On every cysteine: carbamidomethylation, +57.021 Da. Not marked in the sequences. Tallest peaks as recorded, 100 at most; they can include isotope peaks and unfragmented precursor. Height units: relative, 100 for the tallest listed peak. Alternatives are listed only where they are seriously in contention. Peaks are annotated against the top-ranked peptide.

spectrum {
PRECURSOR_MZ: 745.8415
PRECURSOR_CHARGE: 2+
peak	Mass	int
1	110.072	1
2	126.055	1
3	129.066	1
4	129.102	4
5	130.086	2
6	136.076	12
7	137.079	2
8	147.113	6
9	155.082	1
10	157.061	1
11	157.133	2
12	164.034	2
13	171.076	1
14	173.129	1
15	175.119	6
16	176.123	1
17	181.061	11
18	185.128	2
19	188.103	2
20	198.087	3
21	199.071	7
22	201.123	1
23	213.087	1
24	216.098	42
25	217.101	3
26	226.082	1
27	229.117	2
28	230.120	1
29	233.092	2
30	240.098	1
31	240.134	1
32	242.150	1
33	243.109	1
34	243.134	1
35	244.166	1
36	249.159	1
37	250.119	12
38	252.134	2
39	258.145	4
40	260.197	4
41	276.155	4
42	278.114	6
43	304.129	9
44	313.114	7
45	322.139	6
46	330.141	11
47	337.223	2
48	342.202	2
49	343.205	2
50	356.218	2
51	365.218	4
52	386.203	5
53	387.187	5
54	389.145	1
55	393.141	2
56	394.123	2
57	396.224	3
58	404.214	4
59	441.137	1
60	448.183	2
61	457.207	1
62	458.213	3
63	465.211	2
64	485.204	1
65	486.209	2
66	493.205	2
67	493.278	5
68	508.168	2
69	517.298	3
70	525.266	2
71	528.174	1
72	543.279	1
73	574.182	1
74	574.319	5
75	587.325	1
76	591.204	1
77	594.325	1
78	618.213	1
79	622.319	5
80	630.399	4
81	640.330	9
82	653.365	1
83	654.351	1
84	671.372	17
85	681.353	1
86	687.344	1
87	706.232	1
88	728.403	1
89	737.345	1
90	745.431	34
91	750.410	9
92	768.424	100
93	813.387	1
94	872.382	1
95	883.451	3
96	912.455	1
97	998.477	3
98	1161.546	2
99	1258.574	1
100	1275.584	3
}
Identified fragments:
147.113	y_1+
276.155	y_2+
404.214	y_3+
517.298	y_4+
574.319	y_5+
671.372	y_6+
768.424	y_7+
883.451	y_8+
998.477	y_9+
1161.546	y_10+
1275.584	y_11+
216.098	b_2+
330.141	b_3+
493.205	b_4+
129.102	y_1-H2O+
130.086	y_1-NH3+
258.145	y_2-H2O+
386.203	y_3-H2O+
387.187	y_3-NH3+
653.365	y_6-H2O+
654.351	y_6-NH3+
750.410	y_7-H2O+
198.087	b_2-H2O+
199.071	b_2-NH3+
313.114	b_3-NH3+
591.204	b_5-NH3+
706.232	b_6-NH3+
188.103	a_2+
465.211	a_4+
155.082	int PG
213.087	int DP
242.150	int LQ
243.109	int QN
250.119	int NY-CO
252.134	int PPG
278.114	int NY
365.218	int PPGL
393.141	int NYD
394.123	int YDD
396.224	int PGLQ
493.278	int PPGLQ
508.168	int NYDD
525.266	int PGLQE
622.319	int PPGLQE
136.076	imm. Y
137.079	imm. Y isotope
217.101	b_2+ isotope
Putative peptide: SQNYDDPPGLQEK
Match confidence: 99%
Modifications: none
Calculated monoisotopic mass: 1489.6685 Da
Bond coverage: 11 of 12
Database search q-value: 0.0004
Residues whose order the peaks leave open: S1-Q2

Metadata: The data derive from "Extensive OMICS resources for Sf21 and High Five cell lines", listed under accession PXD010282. Species listed for the study: Spodoptera frugiperda and Trichoplusia ni. Conditions of this sample: strain: Sf21; material: cells; extract: tryptic peptides, high pH reversed-phase prefractionated; method: MaxQuant Andromeda peak list, HCD FTMS. The sample was digested using trypsin. Peaks come from MaxQuant's processed lists, in which most multiply charged fragments are given as 1+.